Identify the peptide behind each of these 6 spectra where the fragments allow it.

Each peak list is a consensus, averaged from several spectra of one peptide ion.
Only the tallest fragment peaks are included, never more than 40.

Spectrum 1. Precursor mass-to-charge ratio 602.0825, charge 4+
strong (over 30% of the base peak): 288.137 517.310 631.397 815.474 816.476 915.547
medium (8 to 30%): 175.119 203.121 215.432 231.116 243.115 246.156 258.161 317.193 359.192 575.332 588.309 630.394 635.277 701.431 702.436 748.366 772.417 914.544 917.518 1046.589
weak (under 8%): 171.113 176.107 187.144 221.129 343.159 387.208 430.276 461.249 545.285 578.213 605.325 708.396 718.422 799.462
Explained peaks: y1 +R = 175.12, y2 +A = 246.16, y3 +A = 317.19, y4 +L = 430.28, y5 +S = 517.31, y6 +L = 630.39, y7 +A = 701.43, y8 +N = 815.47, y9 +V = 914.54
Proposed peptide: IVGNNVHPGTAKGVM(ox)VNALSLAAR - 80% / IVGNNVH(ox)PGTAKGVMVNALSLAAR - 5%
The site of the modification is ambiguous.
Source protein: Peptidase T (pepT, P29745); Species: Escherichia coli

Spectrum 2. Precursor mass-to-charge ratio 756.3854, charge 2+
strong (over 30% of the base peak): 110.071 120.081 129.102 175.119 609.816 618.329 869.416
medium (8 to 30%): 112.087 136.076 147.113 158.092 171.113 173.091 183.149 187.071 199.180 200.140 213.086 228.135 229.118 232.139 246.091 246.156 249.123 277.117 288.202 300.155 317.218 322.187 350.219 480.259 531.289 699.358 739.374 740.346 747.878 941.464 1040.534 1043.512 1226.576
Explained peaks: y1 +R = 175.12, y2 +L = 288.20, y8 = 941.46, y9 +V = 1040.53, y11 +GE = 1226.58, b2 +AT = 173.09, y1-NH3 = 158.09, b8-NH3 = 739.37, prec-NH3(2+) = 747.88, int LGE = 300.16, H immonium = 110.07, R-NH3 immonium = 112.09
Proposed peptide: ATLGEVGN(me)AEHMLR - 90% / FEPIRPYEFTGR - 5%
More than one sequence is compatible with the scan.
Matched intensity: 32%; Source protein: Large ribosomal subunit protein uL2 (rplB, P60422); Species: Escherichia coli

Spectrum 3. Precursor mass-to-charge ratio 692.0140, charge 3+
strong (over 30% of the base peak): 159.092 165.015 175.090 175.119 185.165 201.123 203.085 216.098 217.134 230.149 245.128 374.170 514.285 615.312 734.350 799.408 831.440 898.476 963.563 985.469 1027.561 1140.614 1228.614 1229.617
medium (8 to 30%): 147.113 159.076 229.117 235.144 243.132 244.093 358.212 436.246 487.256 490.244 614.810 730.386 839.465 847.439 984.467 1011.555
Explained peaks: y1 +K = 147.11, b2 +AM = 203.09, a2 = 175.09
Proposed peptide: AMIEAGAAAVHFEDQLASV(ox)K - 60%

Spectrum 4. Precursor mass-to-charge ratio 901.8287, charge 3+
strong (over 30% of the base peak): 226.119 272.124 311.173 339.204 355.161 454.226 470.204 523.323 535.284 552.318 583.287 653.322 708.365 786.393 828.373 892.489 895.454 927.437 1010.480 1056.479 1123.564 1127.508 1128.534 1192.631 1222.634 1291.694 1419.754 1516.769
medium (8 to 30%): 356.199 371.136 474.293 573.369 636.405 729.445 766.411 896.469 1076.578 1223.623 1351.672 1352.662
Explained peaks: y4 = 474.29, y5 +V = 573.37, y7 +GV = 729.45, y14 = 1516.77, y20(2+) = 1076.58, b4 = 356.20, b6 +PV = 552.32, y23-H2O(2+) = 1222.63, b6-NH3 = 535.28
Proposed peptide: LGANPVPLQLAIGAEEHFT(ox)GVVDLVK - 60%

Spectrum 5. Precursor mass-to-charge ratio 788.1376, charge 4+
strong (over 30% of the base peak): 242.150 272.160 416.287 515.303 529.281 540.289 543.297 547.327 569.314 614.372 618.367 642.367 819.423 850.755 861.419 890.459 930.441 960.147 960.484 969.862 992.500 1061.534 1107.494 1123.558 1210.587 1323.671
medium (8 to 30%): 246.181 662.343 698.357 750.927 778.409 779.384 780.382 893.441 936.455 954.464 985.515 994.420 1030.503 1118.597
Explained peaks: y4 = 569.31, y5 +E = 698.36, y6 +Y = 861.42, y7 +V = 960.48, y8 +Y = 1123.56, y9 +S = 1210.59, y18(2+) = 1061.53, y22(3+) = 850.76, y24(3+) +QE = 936.46, y25(3+) +A = 960.15, b3 +SAL = 272.16, b13 = 1323.67, b13(2+) = 662.34, b27(3+) = 992.50
Proposed peptide: SALAQEATQQHGTQGF(deam)AVLSYVYEHEKR - 90%
Matched intensity: 36%; Source protein: Nickel-responsive regulator (nikR, P0A6Z6); Species: Escherichia coli

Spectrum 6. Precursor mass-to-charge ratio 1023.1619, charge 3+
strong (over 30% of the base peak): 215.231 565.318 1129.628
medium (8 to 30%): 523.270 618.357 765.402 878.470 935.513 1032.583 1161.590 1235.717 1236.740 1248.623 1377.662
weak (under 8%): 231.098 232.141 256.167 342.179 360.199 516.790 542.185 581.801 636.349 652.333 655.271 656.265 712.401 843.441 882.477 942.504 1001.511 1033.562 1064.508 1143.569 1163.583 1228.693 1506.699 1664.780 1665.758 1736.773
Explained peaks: y2 +GR = 232.14, y3 +Q = 360.20, y4 +Y = 523.27, y5 +L = 636.35, y6 +E = 765.40, y7 +I = 878.47, y10 +PGE = 1161.59, y11 +S = 1248.62, y12 +E = 1377.66, y13 +E = 1506.70, y14 +T(cam) = 1664.78, b3 +IAA = 256.17, y10-H2O = 1143.57, y14 M+1 = 1665.76
Proposed peptide: IAAGASAVM(ox)VGSMLAGT(cam)EESPGEIELYQGR - 45% / IAAGASAVMVGSM(ox)LAGT(cam)EESPGEIELYQGR - 40%
The site of the modification is ambiguous.
Source protein: Inosine-5'-monophosphate dehydrogenase (guaB, P0ADG7); Species: Escherichia coli

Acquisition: The specimen is from Escherichia coli. These are HCD spectra.